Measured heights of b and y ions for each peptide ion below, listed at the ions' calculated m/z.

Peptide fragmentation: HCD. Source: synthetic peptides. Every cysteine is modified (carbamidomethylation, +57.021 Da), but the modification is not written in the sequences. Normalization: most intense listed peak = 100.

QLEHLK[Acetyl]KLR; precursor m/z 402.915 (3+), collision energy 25
175.119 / 17% y1+
208.653 / 4% y3++
242.150 / 3% b2+
288.203 / 25% y2+
293.705 / 22% y4++
350.247 / 72% y5++
416.298 / 52% y3+
418.777 / 100% y6++
483.298 / 81% y7++
516.814 / 2% b8++
539.840 / 42% y8++
586.404 / 35% y4+
621.336 / 19% b5+
699.488 / 23% y5+
791.441 / 1% b6+
836.547 / 1% y6+

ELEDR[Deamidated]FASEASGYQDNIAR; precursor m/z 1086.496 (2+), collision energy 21
175.119 / 22% y1+
246.156 / 32% y2+
359.240 / 9% y3+
372.177 / 5% b3+
473.283 / 17% y4+
487.203 / 6% b4+
588.310 / 29% y5+
644.289 / 18% b5+
716.369 / 45% y6+
791.357 / 19% b6+
843.398 / 9% y15++
862.394 / 25% b7+
879.432 / 19% y7+
900.911 / 14% y16++
936.453 / 67% y8+
949.426 / 9% b8+
965.432 / 19% y17++
1023.485 / 85% y9+
1078.469 / 100% b9+
1094.522 / 78% y10+
1149.506 / 30% b10+
1223.565 / 28% y11+
1236.538 / 21% b11+
1293.559 / 7% b12+
1310.597 / 56% y12+
1381.634 / 46% y13+
1456.623 / 10% b13+
1528.703 / 27% y14+
1584.681 / 4% b14+
1699.708 / 3% b15+
1926.835 / 2% b17+

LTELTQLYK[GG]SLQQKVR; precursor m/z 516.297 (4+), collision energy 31
175.119 / 9% y1+
215.139 / 51% b2+
274.187 / 5% y2+
329.703 / 3% y5++
344.182 / 13% b3+
367.556 / 1% y8+++
386.245 / 3% y6++
402.282 / 7% y3+
421.910 / 9% y9+++
429.761 / 16% y7++
457.266 / 4% b4+
459.605 / 4% y10+++
502.291 / 3% y11+++
530.341 / 12% y4+
535.974 / 14% y12+++
550.830 / 41% y8++
558.313 / 4% b5+
573.669 / 9% y13+++
616.683 / 2% y14+++
632.362 / 100% y9++
650.365 / 9% y15+++
658.399 / 13% y5+
686.372 / 6% b6+
688.904 / 75% y10++
752.933 / 33% y11++
771.484 / 5% y6+
799.456 / 2% b7+
803.457 / 87% y12++
858.516 / 21% y7+
859.999 / 48% y13++
924.521 / 3% y14++
1100.653 / 4% y8+
1263.717 / 2% y9+
1376.801 / 1% y10+

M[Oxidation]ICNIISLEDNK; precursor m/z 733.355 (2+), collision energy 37
147.113 / 20% y1+
261.127 / 49% b2+
261.156 / 87% y2+
376.183 / 56% y3+
421.157 / 44% b3+
505.225 / 53% y4+
535.200 / 24% b4+
618.309 / 36% y5+
648.284 / 24% b5+
705.341 / 100% y6+
818.425 / 67% y7+
931.509 / 15% y8+
1045.552 / 16% y9+
1205.583 / 19% y10+

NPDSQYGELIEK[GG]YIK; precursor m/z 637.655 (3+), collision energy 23
147.113 / 34% y1+
212.103 / 12% b2+
260.197 / 12% y2+
327.130 / 3% b3+
333.203 / 3% y4++
397.724 / 10% y5++
414.162 / 4% b4+
423.260 / 15% y3+
454.266 / 39% y6++
510.808 / 29% y7++
542.221 / 12% b5+
575.329 / 6% y8++
603.840 / 31% y9++
665.398 / 30% y4+
685.372 / 42% y10++
705.284 / 11% b6+
744.852 / 4% b12++
749.401 / 6% y11++
762.305 / 9% b7+
792.917 / 19% y12++
794.441 / 100% y5+
826.384 / 6% b13++
850.430 / 28% y13++
882.926 / 7% b14++
891.348 / 59% b8+
898.957 / 16% y14++
907.525 / 54% y6+
1004.432 / 41% b9+
1020.609 / 15% y7+
1117.516 / 8% b10+
1149.651 / 3% y8+
1206.673 / 3% y9+
1246.559 / 3% b11+

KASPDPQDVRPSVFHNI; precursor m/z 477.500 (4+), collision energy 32
132.102 / 11% y1+
200.139 / 19% b2+
246.145 / 16% y2+
250.129 / 2% b5++
287.171 / 43% b3+
298.656 / 3% b6++
362.685 / 4% b7++
383.204 / 15% y3+
384.224 / 14% b4+
407.216 / 2% y7++
426.886 / 19% b12+++
470.249 / 36% y12+++
485.267 / 2% y8++
499.251 / 100% b5+
530.272 / 4% y4+
534.801 / 22% y9++
592.315 / 30% y10++
596.304 / 5% b6+
629.341 / 3% y5+
639.826 / 12% b12++
656.344 / 13% y11++
689.360 / 1% b13++
704.870 / 11% y12++
813.425 / 3% y7+

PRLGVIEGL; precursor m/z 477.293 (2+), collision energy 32
132.102 / 57% y1+
189.123 / 67% y2+
254.161 / 10% b2+
262.171 / 3% b5++
318.166 / 4% y3+
318.713 / 2% b6++
367.245 / 2% b3+
383.235 / 4% b7++
411.745 / 2% b8++
424.267 / 8% b4+
431.250 / 1% y4+
523.335 / 100% b5+
636.419 / 72% b6+
765.462 / 69% b7+
822.483 / 35% b8+
856.525 / 1% y8+

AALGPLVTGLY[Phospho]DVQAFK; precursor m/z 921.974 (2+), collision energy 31
143.081 / 1% b2+
147.113 / 5% y1+
294.181 / 11% y2+
313.187 / 5% b4+
365.218 / 10% y3+
410.240 / 6% b5+
493.277 / 11% y4+
523.324 / 11% b6+
592.345 / 10% y5+
611.281 / 5% y10++
622.392 / 9% b7+
707.372 / 5% y6+
765.884 / 20% y13++
794.395 / 6% y14++
850.937 / 3% y15++
950.402 / 16% y7+
1063.486 / 6% y8+
1120.507 / 49% y9+
1221.555 / 100% y10+
1320.624 / 29% y11+
1433.708 / 5% y12+
1530.760 / 6% y13+
1587.782 / 3% y14+

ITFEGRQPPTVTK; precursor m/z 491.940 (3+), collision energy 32
147.113 / 17% y1+
215.139 / 16% b2+
248.160 / 31% y2+
347.229 / 4% y3+
492.285 / 17% y9++
545.329 / 6% y5+
556.807 / 17% y10++
630.341 / 94% y11++
642.382 / 12% y6+
680.865 / 100% y12++
983.563 / 5% y9+
1112.606 / 5% y10+

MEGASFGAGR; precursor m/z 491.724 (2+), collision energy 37
175.119 / 12% y1+
232.140 / 3% y2+
261.090 / 22% b2+
303.178 / 4% y3+
318.112 / 22% b3+
360.199 / 28% y4+
507.267 / 19% y5+
594.299 / 38% y6+
665.337 / 11% y7+
722.358 / 100% y8+
851.401 / 32% y9+

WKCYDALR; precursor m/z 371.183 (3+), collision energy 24
158.094 / 4% b2++
175.119 / 28% y1+
180.124 / 3% y3++
288.203 / 40% y2+
315.182 / 3% b2+
359.240 / 100% y3+
377.155 / 3% b5++
399.184 / 4% y6++
463.232 / 85% y7++
474.267 / 53% y4+
475.212 / 3% b3+
637.330 / 21% y5+
797.361 / 26% y6+

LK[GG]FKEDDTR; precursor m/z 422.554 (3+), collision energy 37
175.119 / 12% y1+
276.167 / 100% y2+
382.183 / 7% y6++
391.194 / 12% y3+
455.717 / 4% y7++
506.221 / 13% y4+
576.786 / 2% y8++
635.263 / 37% y5+
763.358 / 25% y6+
910.427 / 26% y7+